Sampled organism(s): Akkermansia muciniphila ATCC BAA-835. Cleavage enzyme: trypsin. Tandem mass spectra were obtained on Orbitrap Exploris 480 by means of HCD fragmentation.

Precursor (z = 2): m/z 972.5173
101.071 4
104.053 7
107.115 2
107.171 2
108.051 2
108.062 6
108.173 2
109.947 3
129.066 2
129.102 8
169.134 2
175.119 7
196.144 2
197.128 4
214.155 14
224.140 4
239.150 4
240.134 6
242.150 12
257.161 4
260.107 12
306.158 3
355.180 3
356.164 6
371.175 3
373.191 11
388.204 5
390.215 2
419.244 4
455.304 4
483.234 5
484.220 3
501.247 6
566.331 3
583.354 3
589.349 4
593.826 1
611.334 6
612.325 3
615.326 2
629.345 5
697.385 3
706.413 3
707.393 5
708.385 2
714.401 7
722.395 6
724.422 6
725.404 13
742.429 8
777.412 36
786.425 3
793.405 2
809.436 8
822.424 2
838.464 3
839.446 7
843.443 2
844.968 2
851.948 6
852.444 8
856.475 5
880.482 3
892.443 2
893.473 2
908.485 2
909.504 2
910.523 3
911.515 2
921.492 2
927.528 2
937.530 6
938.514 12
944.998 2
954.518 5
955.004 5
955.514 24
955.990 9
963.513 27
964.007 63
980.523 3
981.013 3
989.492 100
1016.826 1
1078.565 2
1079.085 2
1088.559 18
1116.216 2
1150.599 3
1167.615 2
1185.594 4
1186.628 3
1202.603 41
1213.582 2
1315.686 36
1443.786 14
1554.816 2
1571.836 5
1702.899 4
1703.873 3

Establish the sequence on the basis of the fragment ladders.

In neutral form, the 2+ precursor at m/z 972.5173 has a mass of 1943.020 Da.

For the y series, read from the C-terminus and start from water plus a proton (19.018):
y1 175.119: +156.101 = R
y2 306.158: +131.039 = M
y3 419.244: +113.086 = L/I
y5 589.349: +170.105 = possibly A + V, or G + L/I
y7 777.412: +188.063 = possibly G + M, or S + T
y8 892.443: +115.031 = D
y9 989.492: +97.049 = P
y10 1088.559: +99.067 = V
y11 1202.603: +114.044 = N
y12 1315.686: +113.083 = L/I
y13 1443.786: +128.100 = K
y14 1571.836: +128.050 = Q
Delta mass, final y ion to intact peptide (MH+): 372.19 = a gap of unknown composition

For the b series, read from the N-terminus and start from a proton (1.007):
b2 242.150: +241.143 = possibly L/I + Q
b3 373.191: +131.041 = M
b4 501.247: +128.056 = Q
b5 629.345: +128.098 = K
b6 742.429: +113.084 = L/I
b7 856.475: +114.046 = N
b ion 1167.615: +311.140 = a gap of unknown composition

These singly charged ions give only part of the sequence: [241.143 Da]MQKLNVPD[188.063 Da][170.105 Da]LMR. Leu and Ile weigh the same, so both are written L.

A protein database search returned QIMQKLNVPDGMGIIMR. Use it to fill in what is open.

241.143 = QI (calculated 241.143)
188.063 = GM (calculated 188.062)
170.105 = GI (calculated 170.106)
Total: 1943.015 Da calculated, 1943.020 Da from the precursor.

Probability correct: 0.99
Peak labels: 175.119 is y1; 306.158 is y2; 419.244 is y3; 589.349 is y5; 777.412 is y7; 892.443 is y8; 989.492 is y9; 1088.559 is y10; 1202.603 is y11; 1315.686 is y12; 1443.786 is y13; 722.395 is y13^2; 1571.836 is y14; 786.425 is y14^2; 851.948 is y15^2; 908.485 is y16^2; 242.150 is b2; 373.191 is b3; 501.247 is b4; 629.345 is b5; 742.429 is b6; 856.475 is b7; 1167.615 is b10; 1554.816 is y14-17; 224.140 is b2-18; 355.180 is b3-18; 356.164 is b3-17; 483.234 is b4-18; 484.220 is b4-17; 611.334 is b5-18; 724.422 is b6-18; 725.404 is b6-17; 838.464 is b7-18; 839.446 is b7-17; 937.530 is b8-18; 938.514 is b8-17; 1150.599 is b10-17; 101.071 is a1; 214.155 is a2; 963.513 is prec-18^2; 964.007 is prec-17^2; 169.134 is internal VP-28; 197.128 is internal VP; 257.161 is internal QK; 260.107 is internal MQ; 388.204 is internal MQK; 104.053 is immonium M; 852.444 is y15^2 iso1